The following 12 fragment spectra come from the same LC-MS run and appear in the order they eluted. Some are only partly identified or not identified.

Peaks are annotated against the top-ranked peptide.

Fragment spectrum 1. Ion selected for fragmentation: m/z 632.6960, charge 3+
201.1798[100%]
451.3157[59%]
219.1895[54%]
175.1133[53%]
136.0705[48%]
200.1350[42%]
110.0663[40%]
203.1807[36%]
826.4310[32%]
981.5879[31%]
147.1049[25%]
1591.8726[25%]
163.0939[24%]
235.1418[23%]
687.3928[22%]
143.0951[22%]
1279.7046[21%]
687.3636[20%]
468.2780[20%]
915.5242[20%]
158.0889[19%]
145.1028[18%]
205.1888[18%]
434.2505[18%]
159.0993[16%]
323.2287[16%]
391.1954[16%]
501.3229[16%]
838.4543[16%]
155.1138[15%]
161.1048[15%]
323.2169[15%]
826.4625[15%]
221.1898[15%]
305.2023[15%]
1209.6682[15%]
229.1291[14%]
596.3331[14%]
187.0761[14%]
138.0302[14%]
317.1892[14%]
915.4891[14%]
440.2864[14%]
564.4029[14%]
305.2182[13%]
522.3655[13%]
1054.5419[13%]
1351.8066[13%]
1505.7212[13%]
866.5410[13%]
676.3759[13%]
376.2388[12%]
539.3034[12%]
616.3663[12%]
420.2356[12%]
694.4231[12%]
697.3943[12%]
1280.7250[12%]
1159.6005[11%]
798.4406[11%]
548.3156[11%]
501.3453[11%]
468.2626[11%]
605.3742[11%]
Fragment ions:
  317.1892 y3 +AAR
  159.0993 y3++
  687.3636 y7
  915.4891 y9 +ID
  866.5410 b2 +(itraq8)-K(itraq8)E
  981.5879 b3 +D
  1209.6682 b5 +ID
  1280.7250 b6 +A
  676.3759 b7++ +A
  158.0889 y1-NH3
  229.1291 y2-NH3
  596.3331 b5-H2O++
Peptide: (itraq8)-K(itraq8)EDIDAAVEAAR [probable, 90%]
Mods: an iTRAQ 8-plex tag on the N-terminus and an iTRAQ 8-plex tag on K1; Formula: C67[13C]14H138N22[15N]2O27; Protein's organism: Arachis hypogaea; Order not shown by the fragments: K1-E2, I4-D5, V8-E9, A10-R12

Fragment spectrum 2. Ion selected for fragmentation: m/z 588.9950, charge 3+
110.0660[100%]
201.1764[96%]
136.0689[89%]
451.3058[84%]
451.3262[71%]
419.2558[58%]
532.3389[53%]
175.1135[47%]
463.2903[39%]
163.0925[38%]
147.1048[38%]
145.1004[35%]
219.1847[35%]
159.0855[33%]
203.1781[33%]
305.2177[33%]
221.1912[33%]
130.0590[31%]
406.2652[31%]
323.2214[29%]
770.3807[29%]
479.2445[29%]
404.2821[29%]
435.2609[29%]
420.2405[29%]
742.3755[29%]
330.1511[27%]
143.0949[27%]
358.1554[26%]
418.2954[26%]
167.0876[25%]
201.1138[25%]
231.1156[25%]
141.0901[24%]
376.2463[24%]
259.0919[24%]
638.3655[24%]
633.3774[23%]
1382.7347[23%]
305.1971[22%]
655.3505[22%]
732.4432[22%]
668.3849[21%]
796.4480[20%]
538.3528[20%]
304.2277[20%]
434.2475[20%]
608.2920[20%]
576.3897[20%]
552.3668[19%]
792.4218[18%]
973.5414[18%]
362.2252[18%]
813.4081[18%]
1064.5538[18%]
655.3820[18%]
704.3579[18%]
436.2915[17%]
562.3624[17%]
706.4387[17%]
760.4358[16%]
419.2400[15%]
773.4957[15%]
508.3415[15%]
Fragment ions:
  655.3505 y5
  792.4218 y6 +H
  419.2558 b1 +(itraq8)-N
  532.3389 b2 +L
  773.4957 b5 +GIA
Peptide: (itraq8)-NLGIAAEHGYFLR [likely, 80%]; else (itraq8)-NLGIAAEHGYFIR [unlikely, 10%]
The I/L forms fit the peaks equally well.

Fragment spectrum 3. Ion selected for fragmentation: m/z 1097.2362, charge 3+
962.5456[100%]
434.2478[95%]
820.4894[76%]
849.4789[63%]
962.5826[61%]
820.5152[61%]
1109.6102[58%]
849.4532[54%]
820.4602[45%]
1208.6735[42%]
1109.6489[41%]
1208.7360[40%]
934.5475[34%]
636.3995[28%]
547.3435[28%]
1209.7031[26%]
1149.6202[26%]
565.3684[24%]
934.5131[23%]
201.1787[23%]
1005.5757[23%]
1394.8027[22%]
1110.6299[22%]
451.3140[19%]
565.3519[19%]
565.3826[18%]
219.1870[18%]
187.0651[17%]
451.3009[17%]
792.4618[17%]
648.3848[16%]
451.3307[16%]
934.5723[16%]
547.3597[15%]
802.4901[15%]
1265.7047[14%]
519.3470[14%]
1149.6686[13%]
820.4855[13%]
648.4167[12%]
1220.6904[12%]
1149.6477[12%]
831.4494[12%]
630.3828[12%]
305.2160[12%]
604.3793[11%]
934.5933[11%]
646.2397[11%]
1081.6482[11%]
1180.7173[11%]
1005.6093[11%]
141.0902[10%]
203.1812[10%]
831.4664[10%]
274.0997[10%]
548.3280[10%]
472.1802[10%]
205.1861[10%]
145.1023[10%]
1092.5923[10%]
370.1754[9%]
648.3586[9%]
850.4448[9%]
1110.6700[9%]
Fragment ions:
  451.3140 y1 +K(itraq8)
  565.3684 y2 +N
  636.3995 y3 +A
  820.4855 y5 +PS
  934.5131 y6 +N
  1005.5757 y7 +A
  1092.5923 y8 +S
  1149.6202 y9 +G
  434.2478 b1 +(itraq8)-E
  547.3435 b2 +I
  648.3848 b3 +T
  849.4532 b6 +GSG
  962.5456 b7 +I
  1109.6102 b8 +F
  1208.6735 b9 +V
  1265.7047 b10 +G
  548.3280 y2-NH3
  630.3828 b3-H2O
  831.4494 b6-H2O
  519.3470 a2
  934.5475 a7
Peptide: (itraq8)-EITGSGIFVGEGESDASEAGSANPSANK(itraq8) [confident, 99%]
Mods: an iTRAQ 8-plex tag on the N-terminus and an iTRAQ 8-plex tag on K28; Formula: C124[13C]14H221N37[15N]2O53; Order not shown by the fragments: G4-G6, E11-A19, P24-S25

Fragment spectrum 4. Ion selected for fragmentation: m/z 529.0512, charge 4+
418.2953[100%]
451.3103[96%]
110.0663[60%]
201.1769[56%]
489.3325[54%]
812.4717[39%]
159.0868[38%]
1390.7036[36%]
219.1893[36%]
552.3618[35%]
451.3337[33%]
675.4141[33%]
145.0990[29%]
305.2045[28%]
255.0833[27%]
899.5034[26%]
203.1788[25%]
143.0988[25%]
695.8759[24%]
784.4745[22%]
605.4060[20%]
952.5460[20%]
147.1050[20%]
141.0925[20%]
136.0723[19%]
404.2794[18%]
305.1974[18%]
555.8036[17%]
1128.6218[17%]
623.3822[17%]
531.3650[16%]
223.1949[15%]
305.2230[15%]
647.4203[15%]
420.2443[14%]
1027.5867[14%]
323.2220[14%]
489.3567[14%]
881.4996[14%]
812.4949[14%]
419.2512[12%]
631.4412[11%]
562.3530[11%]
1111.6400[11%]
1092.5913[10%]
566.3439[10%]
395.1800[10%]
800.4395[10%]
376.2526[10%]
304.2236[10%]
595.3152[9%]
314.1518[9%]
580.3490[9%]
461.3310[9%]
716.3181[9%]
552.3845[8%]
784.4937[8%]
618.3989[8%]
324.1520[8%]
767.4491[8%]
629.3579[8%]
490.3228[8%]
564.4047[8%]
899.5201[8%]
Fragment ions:
  552.3618 y2 +TK(itraq8)
  419.2512 y5++ +DVA
  418.2953 b1 +(itraq8)-L
  489.3325 b2 +A
  675.4141 b3 +W
  812.4717 b4 +H
  899.5034 b5 +S
  1390.7036 b10
  881.4996 b5-H2O
  555.8036 b8-H2O++
  647.4203 a3
  784.4745 a4
  395.1800 internal AWH
Peptide: (itraq8)-LAWHSAGTFDVATK(itraq8) with an M+1 precursor [probable, 90%]
Mods: an iTRAQ 8-plex tag on the N-terminus and an iTRAQ 8-plex tag on K14; Formula: C83[13C]14H150N24[15N]2O26; Order not shown by the fragments: A6-F9, V11-A12, T13-K14

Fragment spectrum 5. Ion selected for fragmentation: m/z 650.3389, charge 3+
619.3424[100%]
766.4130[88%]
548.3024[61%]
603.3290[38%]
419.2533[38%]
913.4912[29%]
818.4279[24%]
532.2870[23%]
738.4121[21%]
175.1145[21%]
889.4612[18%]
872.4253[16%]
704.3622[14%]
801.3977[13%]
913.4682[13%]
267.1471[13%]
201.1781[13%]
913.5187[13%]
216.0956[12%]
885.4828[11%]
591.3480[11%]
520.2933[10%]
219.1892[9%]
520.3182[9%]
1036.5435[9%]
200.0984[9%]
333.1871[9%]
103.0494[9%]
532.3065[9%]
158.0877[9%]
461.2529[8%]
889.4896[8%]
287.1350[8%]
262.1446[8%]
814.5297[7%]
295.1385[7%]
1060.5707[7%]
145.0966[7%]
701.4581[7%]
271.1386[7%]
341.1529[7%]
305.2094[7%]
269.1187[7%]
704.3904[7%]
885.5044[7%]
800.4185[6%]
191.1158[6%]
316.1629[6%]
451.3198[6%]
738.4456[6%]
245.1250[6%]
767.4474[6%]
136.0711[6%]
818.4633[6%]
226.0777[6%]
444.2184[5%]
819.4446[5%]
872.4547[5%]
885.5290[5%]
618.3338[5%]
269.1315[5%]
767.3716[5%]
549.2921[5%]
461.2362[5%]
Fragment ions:
  333.1871 y3 +ASR
  461.2529 y4 +Q
  532.2870 y5 +A
  603.3290 y6 +A
  704.3622 y7 +T
  818.4279 y8 +N
  889.4612 y9 +A
  1036.5435 y10 +F
  419.2533 b1 +(itraq8)-N
  548.3024 b2 +E
  619.3424 b3 +A
  766.4130 b4 +F
  913.4682 b5 +F
  245.1250 y2-NH3
  316.1629 y3-NH3
  444.2184 y4-NH3
  800.4185 y8-H2O
  801.3977 y8-NH3
  872.4253 y9-NH3
  520.2933 a2
  591.3480 a3
  738.4121 a4
  885.4828 a5
  287.1350 internal ANT
Peptide: (itraq8)-NEAFFFANTAAQASR [confident, 99%]
Mods: an iTRAQ 8-plex tag on the N-terminus; Formula: C80[13C]7H129N24[15N]O26; Protein's organism: Arachis hypogaea; Order not shown by the fragments: A13-R15

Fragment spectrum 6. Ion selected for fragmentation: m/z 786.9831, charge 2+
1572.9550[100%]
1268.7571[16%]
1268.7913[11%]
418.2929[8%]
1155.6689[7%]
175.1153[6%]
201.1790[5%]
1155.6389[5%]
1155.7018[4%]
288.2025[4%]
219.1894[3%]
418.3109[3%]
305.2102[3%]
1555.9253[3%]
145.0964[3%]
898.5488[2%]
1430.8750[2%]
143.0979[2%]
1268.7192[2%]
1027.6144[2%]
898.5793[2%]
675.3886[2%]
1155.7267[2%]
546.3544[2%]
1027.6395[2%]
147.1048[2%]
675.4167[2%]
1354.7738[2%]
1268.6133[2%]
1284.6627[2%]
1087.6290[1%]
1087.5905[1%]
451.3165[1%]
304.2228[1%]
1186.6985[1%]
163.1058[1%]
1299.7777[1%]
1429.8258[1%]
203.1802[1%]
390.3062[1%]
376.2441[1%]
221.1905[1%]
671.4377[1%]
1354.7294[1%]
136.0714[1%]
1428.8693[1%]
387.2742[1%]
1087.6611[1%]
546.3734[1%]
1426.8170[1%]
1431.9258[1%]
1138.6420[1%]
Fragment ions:
  387.2742 y3 +LVR
  898.5488 y8
  1155.6389 y10 +QE
  418.2929 b1 +(itraq8)-L
  546.3544 b2 +Q
  675.3886 b3 +E
  1087.5905 b7
  1299.7777 b9 +VL
  1138.6420 y10-NH3
  390.3062 a1
  305.2102 intact tag
Peptide: (itraq8)-LQELNNAVLVR [probable, 90%]
Mods: an iTRAQ 8-plex tag on the N-terminus; Formula: C62[13C]7H121N20[15N]O20; Protein's organism: Arachis hypogaea; Order not shown by the fragments: L4-A7, V10-R11

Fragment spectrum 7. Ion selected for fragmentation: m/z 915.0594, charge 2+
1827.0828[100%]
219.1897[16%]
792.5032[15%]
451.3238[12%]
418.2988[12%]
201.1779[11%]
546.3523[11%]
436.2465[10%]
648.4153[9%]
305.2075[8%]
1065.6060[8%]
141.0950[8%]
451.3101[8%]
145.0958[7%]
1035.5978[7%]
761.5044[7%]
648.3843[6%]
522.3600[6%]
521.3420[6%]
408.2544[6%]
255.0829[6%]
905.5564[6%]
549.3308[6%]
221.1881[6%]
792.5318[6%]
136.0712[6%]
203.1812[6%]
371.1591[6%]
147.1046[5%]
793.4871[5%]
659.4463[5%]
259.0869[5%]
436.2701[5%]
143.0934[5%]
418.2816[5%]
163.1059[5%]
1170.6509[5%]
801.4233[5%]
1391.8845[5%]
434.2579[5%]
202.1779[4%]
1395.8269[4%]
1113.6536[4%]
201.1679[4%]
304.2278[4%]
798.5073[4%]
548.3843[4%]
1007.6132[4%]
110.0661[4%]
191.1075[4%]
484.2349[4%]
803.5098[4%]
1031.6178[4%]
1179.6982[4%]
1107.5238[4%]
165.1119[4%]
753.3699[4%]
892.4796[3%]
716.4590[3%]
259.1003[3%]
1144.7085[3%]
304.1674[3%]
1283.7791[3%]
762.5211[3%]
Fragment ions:
  451.3238 y1 +K(itraq8)
  522.3600 y2 +A
  798.5073 y4 +LY
  1113.6536 y7 +SID
  1170.6509 y8 +G
  1283.7791 y9 +L
  418.2988 b1 +(itraq8)-L
  546.3523 b2 +Q
  659.4463 b3 +L
  716.4590 b4 +G
  803.5098 b5 +S
  1031.6178 b7 +ID
  1144.7085 b8 +L
Peptide: (itraq8)-LQLGSIDLYAK(itraq8) [probable, 90%]
Mods: an iTRAQ 8-plex tag on the N-terminus and an iTRAQ 8-plex tag on K11; Formula: C70[13C]14H141N19[15N]2O23; Order not shown by the fragments: I6-D7

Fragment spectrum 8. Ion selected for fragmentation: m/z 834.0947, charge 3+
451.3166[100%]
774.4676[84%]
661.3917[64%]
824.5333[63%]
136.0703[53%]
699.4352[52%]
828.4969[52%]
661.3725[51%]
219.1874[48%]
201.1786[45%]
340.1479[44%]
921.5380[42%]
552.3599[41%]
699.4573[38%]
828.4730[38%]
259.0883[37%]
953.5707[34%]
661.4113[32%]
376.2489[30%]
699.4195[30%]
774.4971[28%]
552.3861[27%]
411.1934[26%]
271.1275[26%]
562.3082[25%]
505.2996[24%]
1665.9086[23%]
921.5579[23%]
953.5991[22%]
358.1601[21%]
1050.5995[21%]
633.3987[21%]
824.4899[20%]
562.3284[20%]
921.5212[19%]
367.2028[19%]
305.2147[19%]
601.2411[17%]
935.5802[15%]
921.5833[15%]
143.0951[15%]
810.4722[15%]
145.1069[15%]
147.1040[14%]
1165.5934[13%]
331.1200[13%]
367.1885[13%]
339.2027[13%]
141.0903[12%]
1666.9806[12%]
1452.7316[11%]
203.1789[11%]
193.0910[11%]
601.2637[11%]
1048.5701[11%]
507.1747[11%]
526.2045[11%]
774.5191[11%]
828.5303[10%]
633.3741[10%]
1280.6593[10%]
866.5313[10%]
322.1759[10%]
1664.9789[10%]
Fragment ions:
  451.3166 y1 +K(itraq8)
  552.3599 y2 +T
  699.4352 y3 +F
  828.4730 y4 +E
  1048.5701 y6 +GY
  376.2489 b1 +(itraq8)-A
  505.2996 b2 +E
  562.3082 b3 +G
  661.3917 b4 +V
  774.4676 b5 +L
  921.5380 b6 +F
  1165.5934 b8 +ED
  810.4722 y4-H2O
  507.1747 internal FEDD
  305.2147 intact tag
Peptide: (itraq8)-AEGVLFEDDGDGYEFTK(itraq8) [confident, 99%]
Mods: an iTRAQ 8-plex tag on the N-terminus and an iTRAQ 8-plex tag on K17; Formula: C98[13C]14H166N24[15N]2O38; Protein's organism: Arachis hypogaea; Order not shown by the fragments: E7-D8, D9-D11, G12-Y13

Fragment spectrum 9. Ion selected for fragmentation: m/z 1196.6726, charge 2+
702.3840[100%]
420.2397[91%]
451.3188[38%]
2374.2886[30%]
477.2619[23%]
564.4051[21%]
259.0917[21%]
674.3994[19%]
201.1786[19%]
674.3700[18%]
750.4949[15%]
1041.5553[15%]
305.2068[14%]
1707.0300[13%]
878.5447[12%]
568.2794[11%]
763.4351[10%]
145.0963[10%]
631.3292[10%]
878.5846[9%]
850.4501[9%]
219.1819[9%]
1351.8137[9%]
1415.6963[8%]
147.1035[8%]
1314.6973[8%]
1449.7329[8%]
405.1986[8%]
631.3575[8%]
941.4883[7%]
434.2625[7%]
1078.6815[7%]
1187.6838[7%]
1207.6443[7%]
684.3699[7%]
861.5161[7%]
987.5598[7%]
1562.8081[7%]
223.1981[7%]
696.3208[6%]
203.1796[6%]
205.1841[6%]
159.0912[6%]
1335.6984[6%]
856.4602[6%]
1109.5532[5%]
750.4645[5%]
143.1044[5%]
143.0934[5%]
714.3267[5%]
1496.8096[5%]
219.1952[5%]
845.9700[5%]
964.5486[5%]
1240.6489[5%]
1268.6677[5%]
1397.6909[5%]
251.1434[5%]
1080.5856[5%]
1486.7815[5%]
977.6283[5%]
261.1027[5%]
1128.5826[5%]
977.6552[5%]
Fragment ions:
  451.3188 y1 +K(itraq8)
  564.4051 y2 +L
  750.4949 y3 +W
  878.5447 y4 +Q
  977.6283 y5 +V
  1078.6815 y6 +T
  845.9700 y12++
  420.2397 b1 +(itraq8)-D
  477.2619 b2 +G
  631.3292 b4 +PG
  702.3840 b5 +A
  856.4602 b7 +PG
  1128.5826 b10 +GQS
  1415.6963 b12 +WT
  861.5161 y4-NH3
  684.3699 b5-H2O
  1397.6909 b12-H2O
  159.0912 imm W
Peptide: (itraq8)-DGPGAPGGQSWTVQWLK(itraq8) [confident, 99%]
Mods: an iTRAQ 8-plex tag on the N-terminus and an iTRAQ 8-plex tag on K17; Formula: C95[13C]14H166N28[15N]2O30; Order not shown by the fragments: P3-G4, P6-G7, G8-S10

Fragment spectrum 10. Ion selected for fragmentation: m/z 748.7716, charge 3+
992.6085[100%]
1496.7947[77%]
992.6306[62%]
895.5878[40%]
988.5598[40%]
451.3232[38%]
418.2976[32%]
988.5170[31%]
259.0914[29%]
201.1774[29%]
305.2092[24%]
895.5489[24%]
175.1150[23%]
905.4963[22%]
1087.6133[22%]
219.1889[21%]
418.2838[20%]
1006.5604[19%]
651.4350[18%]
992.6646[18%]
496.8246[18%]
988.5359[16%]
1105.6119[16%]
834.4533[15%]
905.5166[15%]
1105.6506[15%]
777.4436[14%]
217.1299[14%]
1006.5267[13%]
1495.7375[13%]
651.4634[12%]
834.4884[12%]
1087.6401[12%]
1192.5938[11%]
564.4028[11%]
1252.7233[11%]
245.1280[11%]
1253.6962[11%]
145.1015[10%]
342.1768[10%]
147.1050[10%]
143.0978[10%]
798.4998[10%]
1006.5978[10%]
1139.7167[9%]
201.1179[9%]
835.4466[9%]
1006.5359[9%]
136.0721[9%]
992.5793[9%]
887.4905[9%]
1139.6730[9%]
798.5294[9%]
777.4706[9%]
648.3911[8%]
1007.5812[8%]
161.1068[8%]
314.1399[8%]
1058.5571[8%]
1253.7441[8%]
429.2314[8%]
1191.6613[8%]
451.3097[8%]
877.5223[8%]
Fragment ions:
  451.3232 y1 +K(itraq8)
  564.4028 y2 +L
  651.4350 y3 +S
  798.4998 y4 +F
  895.5489 y5 +P
  992.6085 y6 +P
  1139.6730 y7 +F
  418.2976 b1 +(itraq8)-I
  648.3911 b3 +TE
  777.4436 b4 +E
  834.4533 b5 +G
  905.4963 b6 +A
  1006.5359 b7 +T
  1105.6119 b8 +V
  887.4905 b6-H2O
  988.5170 b7-H2O
  1087.6133 b8-H2O
Peptide: (itraq8)-ITEEGATVFPPFSLK(itraq8) [confident, 99%]
Mods: an iTRAQ 8-plex tag on the N-terminus and an iTRAQ 8-plex tag on K15; Formula: C91[13C]14H166N22[15N]2O29; Protein's organism: Arachis hypogaea; Order not shown by the fragments: T2-E3

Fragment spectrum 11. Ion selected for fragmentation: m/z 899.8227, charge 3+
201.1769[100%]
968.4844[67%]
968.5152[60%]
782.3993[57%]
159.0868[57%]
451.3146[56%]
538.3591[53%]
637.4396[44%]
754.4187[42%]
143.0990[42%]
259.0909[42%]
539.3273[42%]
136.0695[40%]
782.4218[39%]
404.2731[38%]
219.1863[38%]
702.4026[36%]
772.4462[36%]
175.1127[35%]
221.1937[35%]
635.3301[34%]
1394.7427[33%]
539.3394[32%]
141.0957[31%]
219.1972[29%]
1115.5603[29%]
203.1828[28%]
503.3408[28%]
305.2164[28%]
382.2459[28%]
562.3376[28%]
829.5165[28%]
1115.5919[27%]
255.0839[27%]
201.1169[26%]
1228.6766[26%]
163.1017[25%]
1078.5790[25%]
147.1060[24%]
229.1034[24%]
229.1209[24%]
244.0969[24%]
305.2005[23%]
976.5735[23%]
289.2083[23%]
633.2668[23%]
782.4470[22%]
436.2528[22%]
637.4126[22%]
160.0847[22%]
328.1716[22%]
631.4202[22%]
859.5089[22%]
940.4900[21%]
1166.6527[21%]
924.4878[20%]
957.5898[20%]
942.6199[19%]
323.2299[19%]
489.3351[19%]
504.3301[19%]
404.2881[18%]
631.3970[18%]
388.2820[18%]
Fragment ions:
  451.3146 y1 +K(itraq8)
  538.3591 y2 +S
  637.4126 y3 +V
  635.3301 b4
  782.3993 b5 +F
  968.4844 b6 +W
  1115.5603 b7 +F
  940.4900 a6
Peptide: (itraq8)-EGSGFWFLSTGGDSQSLVSK(itraq8) [probable, 90%]
Mods: an iTRAQ 8-plex tag on the N-terminus and an iTRAQ 8-plex tag on K20; Formula: C107[13C]14H185N29[15N]2O38; Order not shown by the fragments: E1-G4, L8-L17

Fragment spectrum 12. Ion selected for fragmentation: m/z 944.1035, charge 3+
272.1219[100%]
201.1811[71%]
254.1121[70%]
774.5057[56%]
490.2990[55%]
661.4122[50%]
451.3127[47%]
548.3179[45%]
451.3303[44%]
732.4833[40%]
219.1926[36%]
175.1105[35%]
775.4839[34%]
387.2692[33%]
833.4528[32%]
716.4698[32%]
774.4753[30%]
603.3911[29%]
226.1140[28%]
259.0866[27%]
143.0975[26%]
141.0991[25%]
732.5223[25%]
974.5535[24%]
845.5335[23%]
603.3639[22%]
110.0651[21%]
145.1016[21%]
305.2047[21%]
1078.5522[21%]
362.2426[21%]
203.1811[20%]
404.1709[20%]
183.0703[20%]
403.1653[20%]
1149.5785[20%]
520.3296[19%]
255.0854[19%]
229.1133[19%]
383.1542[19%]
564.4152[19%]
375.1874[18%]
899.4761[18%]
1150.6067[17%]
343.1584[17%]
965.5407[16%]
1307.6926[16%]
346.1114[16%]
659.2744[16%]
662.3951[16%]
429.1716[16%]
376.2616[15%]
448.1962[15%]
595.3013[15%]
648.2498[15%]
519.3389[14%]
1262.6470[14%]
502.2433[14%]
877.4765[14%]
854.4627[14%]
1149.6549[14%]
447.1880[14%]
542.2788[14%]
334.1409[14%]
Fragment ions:
  387.2692 y3 +IVR
  833.4528 y7
  1149.5785 y10 +ANM
  1262.6470 y11 +L
  272.1219 b3 +(ac)-ASA
  403.1653 b4 +M
  254.1121 b3-H2O
Peptide: (ac)-ASAMVEDTSFEDDQLANMTTEDIVR [probable, 90%]
Mods: acetylation on the N-terminus; Formula: C116H184N30O48S2; Order not shown by the fragments: A1-A3, V5-Q14, A16-M18, T19-D22, I23-R25

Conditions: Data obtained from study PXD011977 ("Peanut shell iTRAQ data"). The sample was prepared from Arachis hypogaea. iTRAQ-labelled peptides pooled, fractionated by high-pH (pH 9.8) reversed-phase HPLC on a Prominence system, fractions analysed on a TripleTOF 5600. Sample conditions: run type: fraction series; material: shell; extract: high-pH reversed-phase peptide fraction; itraq channels: mixed treatment conditions. The digest was prepared with trypsin. The peptides were measured on TripleTOF 5600.